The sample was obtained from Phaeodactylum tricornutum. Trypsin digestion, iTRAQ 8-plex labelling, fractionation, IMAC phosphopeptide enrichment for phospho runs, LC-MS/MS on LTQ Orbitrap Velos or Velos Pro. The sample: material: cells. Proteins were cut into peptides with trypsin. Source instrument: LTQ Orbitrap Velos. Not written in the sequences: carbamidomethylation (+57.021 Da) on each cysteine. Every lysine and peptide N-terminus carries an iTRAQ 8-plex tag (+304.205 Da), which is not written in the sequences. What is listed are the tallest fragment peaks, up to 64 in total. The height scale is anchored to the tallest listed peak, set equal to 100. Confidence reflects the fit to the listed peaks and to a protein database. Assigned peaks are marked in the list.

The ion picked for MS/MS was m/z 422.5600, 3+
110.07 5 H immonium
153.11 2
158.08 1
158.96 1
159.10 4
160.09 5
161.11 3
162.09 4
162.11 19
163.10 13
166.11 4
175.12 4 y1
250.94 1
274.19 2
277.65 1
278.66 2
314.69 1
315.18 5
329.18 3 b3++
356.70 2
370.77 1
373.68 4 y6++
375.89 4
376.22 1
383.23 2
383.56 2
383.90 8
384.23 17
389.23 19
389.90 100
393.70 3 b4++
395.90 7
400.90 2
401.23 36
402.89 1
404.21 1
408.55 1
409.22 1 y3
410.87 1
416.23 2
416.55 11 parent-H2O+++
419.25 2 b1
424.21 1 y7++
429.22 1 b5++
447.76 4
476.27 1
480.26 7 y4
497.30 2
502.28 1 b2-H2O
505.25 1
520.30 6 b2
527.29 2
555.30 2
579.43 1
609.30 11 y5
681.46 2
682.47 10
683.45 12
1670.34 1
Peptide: NTHEAFSR, 90%
Modified residues: only the fixed ones | Chemical formula: C47[13C]7H84N17[15N]O17 | Intensity explained: 16% | Taxon: Phaeodactylum tricornutum